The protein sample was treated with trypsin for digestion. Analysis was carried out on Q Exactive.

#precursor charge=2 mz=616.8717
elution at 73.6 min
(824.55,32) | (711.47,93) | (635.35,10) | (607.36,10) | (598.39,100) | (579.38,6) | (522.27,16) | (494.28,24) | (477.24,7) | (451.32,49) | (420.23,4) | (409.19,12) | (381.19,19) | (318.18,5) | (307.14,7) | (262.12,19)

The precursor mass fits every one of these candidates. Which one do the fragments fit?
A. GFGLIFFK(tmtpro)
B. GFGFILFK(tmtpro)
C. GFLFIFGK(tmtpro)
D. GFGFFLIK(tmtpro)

Choice B, GFGFILFK(tmtpro). How many b and y ions match? 4 for A, 8 for B, 2 for C and 4 for D.

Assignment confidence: 0.99
Labelled peaks: y2+ = 598.39, y3+ = 711.47, y1+ = 451.32, y4+ = 824.55, a5+ = 494.28, b3+ = 262.12, a4+ = 381.19, b5+ = 522.27, b4+ = 409.19, a6+ = 607.36, b6+ = 635.35